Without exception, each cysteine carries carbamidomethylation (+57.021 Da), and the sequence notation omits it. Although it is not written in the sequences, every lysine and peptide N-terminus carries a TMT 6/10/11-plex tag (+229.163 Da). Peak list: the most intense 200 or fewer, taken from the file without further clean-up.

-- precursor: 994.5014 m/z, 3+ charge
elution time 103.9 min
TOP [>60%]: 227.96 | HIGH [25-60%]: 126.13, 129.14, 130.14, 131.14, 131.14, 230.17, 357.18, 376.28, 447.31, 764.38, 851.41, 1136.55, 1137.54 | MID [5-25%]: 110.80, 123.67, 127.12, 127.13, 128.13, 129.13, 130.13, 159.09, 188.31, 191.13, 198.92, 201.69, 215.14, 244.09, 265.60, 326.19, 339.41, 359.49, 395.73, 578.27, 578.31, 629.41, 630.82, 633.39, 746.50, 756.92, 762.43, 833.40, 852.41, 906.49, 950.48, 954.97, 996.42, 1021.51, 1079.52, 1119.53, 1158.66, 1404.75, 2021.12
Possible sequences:
- NFSADSVEGILENLQNDGSEWAK (99%)
Calculated mass: 2980.4820 Da; Precursor mass error: +0.1 ppm; Matched intensity: 67%; Protein match: 3-hydroxyisobutyryl-CoA hydrolase, mitochondrial (Hibch, Q86BP1); Position in protein: 270-292; Observed mass: 2980.482 Da
Explained peaks:
126.13  reporter
127.12  reporter
127.13  reporter
128.13  reporter
129.13  reporter
129.14  reporter
130.13  reporter
130.14  reporter
131.14  reporter
131.14  reporter
159.09  imm. W
230.17  cleaved tag
244.09  internal-EN
357.18  internal-LEN
376.28  y(1)
447.31  y(2)
578.31  b(3)
633.39  y(3)
762.43  y(4)
764.38  b(5)
833.40  b(6)-H2O
851.41  b(6)
852.41  b(6) 13C
906.49  y(6)
950.48  b(7)
1021.51  y(7)
1079.52  b(8)
1136.55  b(9)
1137.54  b(9) 13C

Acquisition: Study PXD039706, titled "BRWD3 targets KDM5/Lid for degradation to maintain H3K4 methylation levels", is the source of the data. The sample was obtained from Drosophila melanogaster. Experimental condition: material: embryos; time: 18-24 h after egg laying; extract: anti-HA immunoprecipitation; mixed conditions: BRWD3-HA IP and Oregon-R control IP, 3 replicates each. Digestion: trypsin. Tandem mass spectra were obtained on Orbitrap Fusion by means of HCD fragmentation.